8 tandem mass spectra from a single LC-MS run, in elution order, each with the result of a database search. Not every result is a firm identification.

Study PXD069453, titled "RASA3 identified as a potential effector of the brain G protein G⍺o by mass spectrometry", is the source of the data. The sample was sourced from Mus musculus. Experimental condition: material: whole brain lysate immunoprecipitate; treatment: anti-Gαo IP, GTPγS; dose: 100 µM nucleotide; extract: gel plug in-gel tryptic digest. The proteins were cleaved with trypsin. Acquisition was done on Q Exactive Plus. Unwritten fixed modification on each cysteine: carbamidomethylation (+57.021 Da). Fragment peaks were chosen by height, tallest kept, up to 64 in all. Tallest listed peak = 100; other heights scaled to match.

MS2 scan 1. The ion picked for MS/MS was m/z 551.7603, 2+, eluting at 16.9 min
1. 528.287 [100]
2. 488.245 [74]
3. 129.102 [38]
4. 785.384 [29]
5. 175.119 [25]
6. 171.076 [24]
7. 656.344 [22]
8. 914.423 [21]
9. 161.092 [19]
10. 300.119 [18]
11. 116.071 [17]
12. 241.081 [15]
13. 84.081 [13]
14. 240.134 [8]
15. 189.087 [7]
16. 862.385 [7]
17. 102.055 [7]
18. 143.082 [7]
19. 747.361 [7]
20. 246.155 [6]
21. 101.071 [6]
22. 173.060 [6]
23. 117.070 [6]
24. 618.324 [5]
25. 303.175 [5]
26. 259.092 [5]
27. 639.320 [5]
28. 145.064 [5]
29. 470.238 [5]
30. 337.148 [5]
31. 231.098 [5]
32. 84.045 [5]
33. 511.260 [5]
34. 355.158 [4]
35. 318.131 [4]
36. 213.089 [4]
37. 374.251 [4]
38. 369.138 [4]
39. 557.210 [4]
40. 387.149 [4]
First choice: STEEQPQQR
Certainty: very high
Also possible: none
Monoisotopic mass: 1101.5051 Da
Protein: m-AAA protease-interacting protein 1, mitochondrial (Maip1, Q8BHE8)
Annotation: 175.12 [y1] | 303.18 [y2] | 528.29 [y4] | 656.34 [y5] | 785.38 [y6] | 914.42 [y7] | 189.09 [b2] | 318.13 [b3] | 511.26 [y4-NH3] | 639.32 [y5-NH3] | 171.08 [b2-H2O] | 300.12 [b3-H2O] | 557.21 [b5-H2O] | 161.09 [a2] | 231.10 [int. TE] | 241.08 [int. EE-H2O] | 259.09 [int. EE] | 337.15 [int. EQP-H2O] | 355.16 [int. EQP] | 369.14 [int. EEQ-H2O] | 387.15 [int. EEQ] | 84.05 [Imm-E-H2O] | 101.07 [Imm-Q] | 102.06 [Imm-E]

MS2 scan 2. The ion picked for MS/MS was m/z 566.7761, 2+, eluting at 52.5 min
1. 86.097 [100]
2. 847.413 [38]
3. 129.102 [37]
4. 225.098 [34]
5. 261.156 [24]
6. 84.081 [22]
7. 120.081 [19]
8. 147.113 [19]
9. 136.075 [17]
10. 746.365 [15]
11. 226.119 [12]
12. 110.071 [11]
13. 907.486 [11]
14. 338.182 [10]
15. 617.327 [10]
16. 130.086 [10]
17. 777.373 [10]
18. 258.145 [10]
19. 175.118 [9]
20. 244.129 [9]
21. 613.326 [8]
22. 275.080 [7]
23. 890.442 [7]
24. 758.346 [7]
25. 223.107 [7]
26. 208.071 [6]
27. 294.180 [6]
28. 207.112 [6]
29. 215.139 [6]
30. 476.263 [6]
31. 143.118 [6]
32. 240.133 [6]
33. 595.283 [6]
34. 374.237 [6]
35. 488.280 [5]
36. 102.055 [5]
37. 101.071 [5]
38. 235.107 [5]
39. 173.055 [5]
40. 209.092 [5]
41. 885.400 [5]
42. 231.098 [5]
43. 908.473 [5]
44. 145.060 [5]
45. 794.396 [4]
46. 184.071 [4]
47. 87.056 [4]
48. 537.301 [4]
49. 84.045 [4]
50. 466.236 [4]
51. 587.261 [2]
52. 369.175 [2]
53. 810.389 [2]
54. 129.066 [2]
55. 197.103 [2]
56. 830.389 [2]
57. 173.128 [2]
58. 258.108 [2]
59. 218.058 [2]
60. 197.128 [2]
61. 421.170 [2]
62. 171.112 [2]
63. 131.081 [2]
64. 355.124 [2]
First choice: YAGEVHGMIR
Certainty: very low
Also possible: DVVDESNINK (very low)
Annotation under the best match: 175.12 [y1] | 476.26 [y4] | 613.33 [y5] | 235.11 [b2] | 421.17 [b4] | 207.11 [a2] | 258.11 [int. AGE] | 84.05 [Imm-E-H2O] | 86.10 [Imm-L/I] | 102.06 [Imm-E] | 110.07 [Imm-H] | 136.08 [Imm-Y]

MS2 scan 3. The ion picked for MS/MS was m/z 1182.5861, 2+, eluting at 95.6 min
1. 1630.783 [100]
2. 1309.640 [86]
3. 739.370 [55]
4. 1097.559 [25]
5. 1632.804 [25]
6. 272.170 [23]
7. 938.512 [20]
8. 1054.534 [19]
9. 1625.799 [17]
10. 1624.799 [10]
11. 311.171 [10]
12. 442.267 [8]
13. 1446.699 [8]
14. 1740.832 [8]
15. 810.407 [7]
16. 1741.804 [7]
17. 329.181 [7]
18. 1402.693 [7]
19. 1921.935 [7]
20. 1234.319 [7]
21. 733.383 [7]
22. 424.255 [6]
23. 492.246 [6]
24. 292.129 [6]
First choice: GALSLYQPSHPDSSLAPGPSEPR at M+1
Certainty: high
Also possible: none
Monoisotopic mass: 2362.1553 Da
Protein: Myosin phosphatase Rho-interacting protein (Mprip, Q5SWZ5)
Annotation: 272.17 [y2] | 739.37 [y7] | 810.41 [y8] | 1097.56 [y11] | 1309.64 [y13] | 1446.70 [y14] | 1630.78 [y16] | 329.18 [b4] | 442.27 [b5] | 733.38 [b7] | 1054.53 [b10] | 1624.80 [b16] | 1740.83 [y17-H2O] | 1741.80 [y17-NH3] | 311.17 [b4-H2O] | 424.26 [b5-H2O] | 292.13 [int. YQ] | 492.25 [int. SLYQ] | 1625.80 [b16 isotope]

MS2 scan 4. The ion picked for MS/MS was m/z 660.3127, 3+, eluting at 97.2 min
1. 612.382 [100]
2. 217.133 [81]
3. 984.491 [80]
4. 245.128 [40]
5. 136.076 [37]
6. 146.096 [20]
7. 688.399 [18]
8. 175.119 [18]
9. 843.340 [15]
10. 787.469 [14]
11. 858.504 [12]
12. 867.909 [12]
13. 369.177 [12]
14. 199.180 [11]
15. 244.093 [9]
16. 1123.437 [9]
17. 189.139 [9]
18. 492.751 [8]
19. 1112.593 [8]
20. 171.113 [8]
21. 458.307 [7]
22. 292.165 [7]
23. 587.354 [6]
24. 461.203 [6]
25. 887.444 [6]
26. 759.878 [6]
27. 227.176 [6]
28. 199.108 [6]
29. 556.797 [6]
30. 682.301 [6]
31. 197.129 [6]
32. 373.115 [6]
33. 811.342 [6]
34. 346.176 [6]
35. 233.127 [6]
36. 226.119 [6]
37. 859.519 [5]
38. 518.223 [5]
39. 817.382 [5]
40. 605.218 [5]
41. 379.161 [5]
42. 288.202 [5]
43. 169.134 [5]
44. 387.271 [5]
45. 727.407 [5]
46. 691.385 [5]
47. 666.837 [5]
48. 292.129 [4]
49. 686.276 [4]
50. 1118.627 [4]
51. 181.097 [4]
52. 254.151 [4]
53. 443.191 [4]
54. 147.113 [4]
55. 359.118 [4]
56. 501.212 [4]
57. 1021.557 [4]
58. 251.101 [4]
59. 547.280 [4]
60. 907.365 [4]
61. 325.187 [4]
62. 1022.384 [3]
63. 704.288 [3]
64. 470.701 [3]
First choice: [Delta:H(2)C(2)]-FATDGEGYKPCDPQVIR
Certainty: high
Also possible: none
Monoisotopic mass: 1977.9255 Da
Protein: Spectrin beta chain, non-erythrocytic 1 (Sptbn1, Q62261)
Annotation: 175.12 [y1] | 288.20 [y2] | 387.27 [y3] | 612.38 [y5] | 727.41 [y6] | 887.44 [y7] | 984.49 [y8] | 492.75 [y8 2+] | 1112.59 [y9] | 556.80 [y9 2+] | 666.84 [y11 2+] | 759.88 [y13 2+] | 817.38 [y14 2+] | 867.91 [y15 2+] | 245.13 [b2] | 346.18 [b3] | 461.20 [b4] | 518.22 [b5] | 704.29 [b7] | 443.19 [b4-H2O] | 686.28 [b7-H2O] | 146.10 [a1] | 217.13 [a2] | 226.12 [int. PQ] | 244.09 [int. GEG] | 292.17 [int. YK] | 325.19 [int. PQV] | 359.12 [int. DGEG] | 373.12 [int. PCD] | 501.21 [int. KPCD] | 136.08 [Imm-Y]

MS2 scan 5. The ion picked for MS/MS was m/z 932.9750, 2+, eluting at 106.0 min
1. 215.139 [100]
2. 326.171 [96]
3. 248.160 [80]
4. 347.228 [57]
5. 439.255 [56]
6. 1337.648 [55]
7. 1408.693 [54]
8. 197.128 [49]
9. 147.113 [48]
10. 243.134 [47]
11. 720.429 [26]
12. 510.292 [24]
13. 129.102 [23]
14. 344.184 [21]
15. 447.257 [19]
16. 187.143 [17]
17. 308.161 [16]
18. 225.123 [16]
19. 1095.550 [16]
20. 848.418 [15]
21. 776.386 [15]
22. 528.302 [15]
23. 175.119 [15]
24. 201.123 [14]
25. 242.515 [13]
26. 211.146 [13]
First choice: [Acetyl]-SITIANQTNCPLYVTK
Certainty: high
Also possible: none
Monoisotopic mass: 1863.9400 Da
Protein: Dihydropyrimidinase-related protein 2 (Dpysl2, O08553)
Annotation: 147.11 [y1] | 248.16 [y2] | 347.23 [y3] | 510.29 [y4] | 720.43 [y6] | 1095.55 [y9] | 1337.65 [y11] | 1408.69 [y12] | 243.13 [b2] | 344.18 [b3] | 528.30 [b5] | 129.10 [y1-H2O] | 225.12 [b2-H2O] | 326.17 [b3-H2O] | 439.26 [b4-H2O] | 215.14 [a2] | 201.12 [int. VT] | 211.15 [int. PL]

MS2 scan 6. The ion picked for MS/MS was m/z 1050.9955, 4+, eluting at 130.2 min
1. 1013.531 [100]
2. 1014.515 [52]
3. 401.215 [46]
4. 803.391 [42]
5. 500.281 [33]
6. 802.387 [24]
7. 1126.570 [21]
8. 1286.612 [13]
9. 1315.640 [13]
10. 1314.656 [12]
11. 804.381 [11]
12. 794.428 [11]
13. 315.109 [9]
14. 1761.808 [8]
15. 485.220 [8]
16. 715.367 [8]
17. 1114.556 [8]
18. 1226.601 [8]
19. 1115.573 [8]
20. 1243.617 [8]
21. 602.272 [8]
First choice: SQKEELSPGGLCPLVESTSEEAPCGSGVAETPLSTDVPER at M+1
Certainty: high
Also possible: none
Monoisotopic mass: 4198.9522 Da
Protein: Capping protein inhibiting regulator of actin like (Cracdl, E9Q3M9)
Annotation: 401.22 [y3] | 500.28 [y4] | 803.39 [y7] | 1013.53 [y9] | 1114.56 [y10] | 1243.62 [y11] | 1314.66 [y12] | 602.27 [b5] | 715.37 [b6] | 802.39 [b7] | 1126.57 [b11] | 1286.61 [b12] | 1226.60 [y11-NH3] | 485.22 [int. PGGLC]

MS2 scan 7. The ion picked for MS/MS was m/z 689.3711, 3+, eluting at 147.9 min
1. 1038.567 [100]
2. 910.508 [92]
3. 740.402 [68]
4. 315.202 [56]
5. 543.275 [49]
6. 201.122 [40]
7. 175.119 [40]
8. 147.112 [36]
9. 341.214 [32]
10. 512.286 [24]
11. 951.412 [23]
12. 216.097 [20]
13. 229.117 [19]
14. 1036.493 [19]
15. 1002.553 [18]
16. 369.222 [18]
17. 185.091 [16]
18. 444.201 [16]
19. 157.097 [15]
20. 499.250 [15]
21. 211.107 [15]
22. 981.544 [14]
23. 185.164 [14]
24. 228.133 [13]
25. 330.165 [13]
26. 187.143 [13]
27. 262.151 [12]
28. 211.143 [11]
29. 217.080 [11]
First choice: [Delta:H(2)C(2)]-TTTNVLGDSLGAGIVEHLSR
Certainty: high
Also possible: none
Monoisotopic mass: 2065.0804 Da
Protein: Excitatory amino acid transporter 1 (Slc1a3, P56564)
Annotation: 175.12 [y1] | 262.15 [y2] | 512.29 [y4] | 740.40 [y6] | 910.51 [y8] | 981.54 [y9] | 1038.57 [y10] | 229.12 [b2] | 330.17 [b3] | 543.28 [b5] | 211.11 [b2-H2O] | 201.12 [a2] | 216.10 [int. TN] | 341.21 [int. AGIV]

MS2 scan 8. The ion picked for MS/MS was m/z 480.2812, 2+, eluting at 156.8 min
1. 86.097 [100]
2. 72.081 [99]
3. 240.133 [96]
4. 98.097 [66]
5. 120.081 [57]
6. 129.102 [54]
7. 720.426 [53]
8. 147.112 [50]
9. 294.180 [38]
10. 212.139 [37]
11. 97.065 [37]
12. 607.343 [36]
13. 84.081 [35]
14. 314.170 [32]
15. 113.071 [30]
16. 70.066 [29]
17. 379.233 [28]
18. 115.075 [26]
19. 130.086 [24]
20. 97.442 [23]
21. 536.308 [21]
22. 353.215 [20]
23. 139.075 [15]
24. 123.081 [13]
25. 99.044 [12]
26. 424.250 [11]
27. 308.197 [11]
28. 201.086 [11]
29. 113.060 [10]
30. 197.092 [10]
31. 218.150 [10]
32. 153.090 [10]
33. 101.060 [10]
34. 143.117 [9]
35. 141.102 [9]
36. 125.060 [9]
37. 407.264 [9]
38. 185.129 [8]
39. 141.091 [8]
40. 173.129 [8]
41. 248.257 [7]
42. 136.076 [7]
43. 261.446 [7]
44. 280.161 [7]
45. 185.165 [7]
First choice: [Delta:H(2)C(2)]-VNLAELFK
Certainty: high
Also possible: none
Monoisotopic mass: 958.5488 Da
Protein: Peroxiredoxin-5, mitochondrial (Prdx5, P99029)
Annotation: 147.11 [y1] | 294.18 [y2] | 407.26 [y3] | 536.31 [y4] | 607.34 [y5] | 720.43 [y6] | 240.13 [b2] | 353.22 [b3] | 424.25 [b4] | 129.10 [y1-H2O] | 130.09 [y1-NH3] | 98.10 [a1] | 212.14 [a2] | 185.13 [int. LA] | 201.09 [int. AE] | 314.17 [int. LAE] | 72.08 [Imm-V] | 84.08 [Imm-K-NH3] | 86.10 [Imm-L/I] | 120.08 [Imm-F]